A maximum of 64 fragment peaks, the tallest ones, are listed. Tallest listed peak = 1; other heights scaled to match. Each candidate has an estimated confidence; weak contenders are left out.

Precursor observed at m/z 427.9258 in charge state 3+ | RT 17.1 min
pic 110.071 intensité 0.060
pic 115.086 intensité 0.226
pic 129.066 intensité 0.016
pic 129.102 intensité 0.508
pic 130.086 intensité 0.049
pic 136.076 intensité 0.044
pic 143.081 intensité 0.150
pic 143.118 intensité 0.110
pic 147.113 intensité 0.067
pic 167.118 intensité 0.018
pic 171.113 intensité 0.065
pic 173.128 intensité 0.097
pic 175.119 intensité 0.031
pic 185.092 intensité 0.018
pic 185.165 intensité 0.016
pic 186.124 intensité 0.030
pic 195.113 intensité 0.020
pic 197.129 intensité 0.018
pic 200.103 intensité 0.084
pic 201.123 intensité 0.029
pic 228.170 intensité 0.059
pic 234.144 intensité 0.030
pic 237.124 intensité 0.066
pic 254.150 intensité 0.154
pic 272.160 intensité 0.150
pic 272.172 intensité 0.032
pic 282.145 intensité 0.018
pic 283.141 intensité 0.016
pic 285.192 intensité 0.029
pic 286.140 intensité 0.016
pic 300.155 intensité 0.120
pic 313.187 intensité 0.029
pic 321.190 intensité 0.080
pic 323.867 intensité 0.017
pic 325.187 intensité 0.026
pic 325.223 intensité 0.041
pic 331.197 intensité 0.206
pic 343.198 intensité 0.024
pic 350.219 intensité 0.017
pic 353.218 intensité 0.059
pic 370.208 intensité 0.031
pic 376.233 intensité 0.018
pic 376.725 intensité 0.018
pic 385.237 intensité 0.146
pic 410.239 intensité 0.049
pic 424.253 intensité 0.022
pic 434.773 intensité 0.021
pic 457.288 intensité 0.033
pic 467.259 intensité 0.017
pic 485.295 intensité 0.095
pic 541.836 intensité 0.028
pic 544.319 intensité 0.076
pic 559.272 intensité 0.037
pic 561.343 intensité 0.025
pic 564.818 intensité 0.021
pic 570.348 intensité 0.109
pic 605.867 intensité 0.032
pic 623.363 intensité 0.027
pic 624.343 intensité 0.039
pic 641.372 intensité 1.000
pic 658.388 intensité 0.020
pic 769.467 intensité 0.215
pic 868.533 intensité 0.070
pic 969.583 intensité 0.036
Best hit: AAGLTVKPSGKPR
Probability correct: 99%
Could also be: -
Chemical formula: C56H100N18O16
Error: -0.7 ppm
Matched intensity: 69%
Bonds covered: 11 of 12
Protein match: Melanophilin (MLPH, Q9BV36)
Position in protein: 495-507
Measured neutral mass: 1280.756 Da
Annotated peaks: 115.09 a2; 129.07 internal AG; 143.08 b2; 143.12 internal GL-CO; 171.11 internal GL; 173.13 internal TV-CO; 175.12 y1; 185.09 internal PS; 186.12 internal GK; 200.10 b3; 201.12 internal TV; 228.17 internal VK; 254.15 internal GLT-H2O; 272.16 internal GLT; 272.17 y2; 285.19 a4; 313.19 b4; 321.19 y6++; 325.22 internal VKP; 343.20 internal AGLT; 370.21 internal KPSG; 376.23 y7-H2O++; 376.73 y7-NH3++; 385.24 y7++; 434.77 y8++; 457.29 y4; 467.26 internal PSGKP; 485.30 y9++; 541.84 y10++; 544.32 y5; 561.34 y11-H2O++; 570.35 y11++; 605.87 y12++; 623.36 y6-H2O; 624.34 y6-NH3; 641.37 y6; 769.47 y7; 868.53 y8; 969.58 y9

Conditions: Species sampled: Homo sapiens. The protein sample was treated with trypsin for digestion. MS2 fragmentation method: HCD.